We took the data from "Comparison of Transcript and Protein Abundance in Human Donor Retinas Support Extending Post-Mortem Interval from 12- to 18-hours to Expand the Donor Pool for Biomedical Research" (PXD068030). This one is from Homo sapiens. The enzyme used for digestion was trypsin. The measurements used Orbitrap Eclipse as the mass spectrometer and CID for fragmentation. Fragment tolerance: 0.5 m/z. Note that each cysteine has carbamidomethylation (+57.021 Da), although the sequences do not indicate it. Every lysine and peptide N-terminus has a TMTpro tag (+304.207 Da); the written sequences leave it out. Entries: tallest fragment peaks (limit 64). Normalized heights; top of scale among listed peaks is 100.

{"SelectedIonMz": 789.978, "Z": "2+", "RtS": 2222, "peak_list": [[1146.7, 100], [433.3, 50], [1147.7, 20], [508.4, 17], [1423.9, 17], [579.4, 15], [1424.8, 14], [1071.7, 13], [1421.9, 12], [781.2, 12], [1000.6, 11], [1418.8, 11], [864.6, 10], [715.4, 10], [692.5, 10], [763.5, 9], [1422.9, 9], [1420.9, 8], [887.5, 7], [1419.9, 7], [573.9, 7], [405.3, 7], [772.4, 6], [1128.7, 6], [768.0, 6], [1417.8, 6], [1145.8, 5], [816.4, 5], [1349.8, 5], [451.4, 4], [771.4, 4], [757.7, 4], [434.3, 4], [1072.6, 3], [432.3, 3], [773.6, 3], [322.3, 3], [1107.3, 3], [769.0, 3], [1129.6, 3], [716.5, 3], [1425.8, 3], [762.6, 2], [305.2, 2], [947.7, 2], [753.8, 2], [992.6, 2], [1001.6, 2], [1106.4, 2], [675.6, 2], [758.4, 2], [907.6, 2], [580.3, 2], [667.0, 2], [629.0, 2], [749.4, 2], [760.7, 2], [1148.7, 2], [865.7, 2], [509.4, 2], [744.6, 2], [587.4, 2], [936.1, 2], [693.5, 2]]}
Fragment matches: 405.3 [a1] | 433.3 [b1] | 451.4 [y1] | 508.4 [y2] | 509.4 [y2 isotope] | 573.9 [y9++] | 579.4 [y3] | 580.3 [y3 isotope] | 587.4 [b3] | 692.5 [y4] | 693.5 [y4 isotope] | 715.4 [b4] | 716.5 [b4 isotope] | 763.5 [y5] | 781.2 [precursor-H2O++] | 816.4 [b5] | 864.6 [y6] | 865.7 [y6 isotope] | 887.5 [b6] | 992.6 [y7] | 1000.6 [b7] | 1001.6 [b7 isotope] | 1071.7 [b8] | 1072.6 [b8 isotope] | 1146.7 [y9] | 1147.7 [y9 isotope]
Hits:
#1 QPGQTALAGK (99%)
Modified residues: only the fixed ones | Molecular formula: C57[13C]14H121N15[15N]4O20 | Theoretical neutral mass: 1577.9386 Da | Explained intensity: 65% | Organism: Homo sapiens